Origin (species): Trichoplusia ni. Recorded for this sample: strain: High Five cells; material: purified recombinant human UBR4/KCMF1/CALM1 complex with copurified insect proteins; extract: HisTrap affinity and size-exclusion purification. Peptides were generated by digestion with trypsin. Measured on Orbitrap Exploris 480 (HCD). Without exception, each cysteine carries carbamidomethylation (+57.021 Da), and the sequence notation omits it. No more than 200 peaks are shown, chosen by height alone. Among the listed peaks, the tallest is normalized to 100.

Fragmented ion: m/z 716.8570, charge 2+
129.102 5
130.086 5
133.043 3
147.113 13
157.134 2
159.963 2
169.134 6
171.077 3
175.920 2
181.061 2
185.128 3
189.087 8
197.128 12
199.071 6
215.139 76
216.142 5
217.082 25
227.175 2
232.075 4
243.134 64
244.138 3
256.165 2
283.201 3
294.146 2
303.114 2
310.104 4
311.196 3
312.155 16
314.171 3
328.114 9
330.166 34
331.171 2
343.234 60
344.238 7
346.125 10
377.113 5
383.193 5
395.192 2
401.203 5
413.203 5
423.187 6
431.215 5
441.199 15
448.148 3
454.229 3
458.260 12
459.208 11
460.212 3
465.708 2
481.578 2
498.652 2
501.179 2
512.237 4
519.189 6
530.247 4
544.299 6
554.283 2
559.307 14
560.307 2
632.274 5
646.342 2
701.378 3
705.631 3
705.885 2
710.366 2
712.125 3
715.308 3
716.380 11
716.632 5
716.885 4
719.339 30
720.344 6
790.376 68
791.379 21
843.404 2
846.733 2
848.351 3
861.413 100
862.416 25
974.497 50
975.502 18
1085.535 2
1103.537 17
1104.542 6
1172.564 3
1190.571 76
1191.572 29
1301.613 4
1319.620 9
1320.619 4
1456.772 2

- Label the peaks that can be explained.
  147.113 [y_1]; 343.234 [y_3]; 458.260 [y_4]; 559.307 [y_5]; 719.339 [y_6]; 790.376 [y_7]; 861.413 [y_8]; 974.497 [y_9]; 1103.537 [y_10]; 1190.571 [y_11]; 1319.620 [y_12]; 243.134 [b_2]; 330.166 [b_3]; 459.208 [b_4]; 129.102 [y_1-H2O]; 130.086 [y_1-NH3]; 843.404 [y_8-H2O]; 1085.535 [y_10-H2O]; 1172.564 [y_11-H2O]; 1301.613 [y_12-H2O]; 312.155 [b_3-H2O]; 441.199 [b_4-H2O]; 554.283 [b_5-H2O]; 215.139 [a_2]; 431.215 [a_4]; 157.134 [int LA-CO]; 169.134 [int PV-CO]; 185.128 [int LA]; 189.087 [int ES-CO]; 197.128 [int PV]; 199.071 [int ES-H2O]; 217.082 [int ES]; 232.075 [int AC]; 256.165 [int LAA]; 303.114 [int AAC]; 314.171 [int ELA]; 328.114 [int ESE-H2O]; 346.125 [int ESE]; 377.113 [int CTD]; 401.203 [int SELA]; 413.203 [int TDPV]; 448.148 [int ACTD]; 133.043 [C(cam) immonium]; 216.142 [a_2 M+1]; 244.138 [b_2 M+1]; 331.171 [b_3 M+1]; 344.238 [y_3 M+1]; 460.212 [b_4 M+1]; 560.307 [y_5 M+1]; 720.344 [y_6 M+1]; 791.379 [y_7 M+1]; 862.416 [y_8 M+1]; 975.502 [y_9 M+1]; 1104.542 [y_10 M+1]; 1191.572 [y_11 M+1]; 1320.619 [y_12 M+1]

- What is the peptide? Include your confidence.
  LESELAACTDPVK (0.90)

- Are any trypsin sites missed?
  It has none.

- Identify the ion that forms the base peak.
  It is y_8 at m/z 861.413: the last 8 residues (AACTDPVK), charge 1+.

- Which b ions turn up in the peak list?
  b2, b3 and b4.

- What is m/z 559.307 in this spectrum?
  m/z 559.307 is assigned as y_5, that is, the last 5 residues (TDPVK), charge 1+.